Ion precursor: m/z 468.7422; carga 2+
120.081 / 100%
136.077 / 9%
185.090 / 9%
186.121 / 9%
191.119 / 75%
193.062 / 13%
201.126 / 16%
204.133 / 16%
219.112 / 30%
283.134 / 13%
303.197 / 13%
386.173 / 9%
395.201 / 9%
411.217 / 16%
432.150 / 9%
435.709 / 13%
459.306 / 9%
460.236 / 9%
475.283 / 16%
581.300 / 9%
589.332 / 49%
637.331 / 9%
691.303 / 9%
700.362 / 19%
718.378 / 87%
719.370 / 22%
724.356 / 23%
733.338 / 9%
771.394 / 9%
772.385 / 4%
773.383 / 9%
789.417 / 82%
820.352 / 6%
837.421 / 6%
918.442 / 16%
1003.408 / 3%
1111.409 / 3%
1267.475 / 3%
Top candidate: FAENATVGK, 99%
Mass error: -1.5 ppm
Order not fixed by the main ion series: A5-T6, G8-K9
Peak identities: {"120.08": "immonium F", "186.12": "y2-H2O+", "191.12": "a2+", "204.13": "y2+", "219.11": "b2+", "303.20": "y3+", "395.20": "y8++", "460.24": "p-NH3++", "475.28": "y5+", "589.33": "y6+", "700.36": "y7-H2O+", "718.38": "y7+", "733.34": "b7+", "771.39": "y8-H2O+", "772.39": "y8-NH3+", "789.42": "y8+"}

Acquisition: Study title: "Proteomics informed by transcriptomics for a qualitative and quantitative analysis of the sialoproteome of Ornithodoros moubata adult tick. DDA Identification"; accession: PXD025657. This sample is of Ornithodoros moubata origin. Saliva of adult Ornithodoros moubata ticks was analysed separately for females and males to characterise the salivary proteome. Three biological replicate saliva pools per sex were run by label-free DDA LC-MS/MS. Sample conditions: material: saliva; time: adult. Cleaved with trypsin. Instrument used: TripleTOF 6600.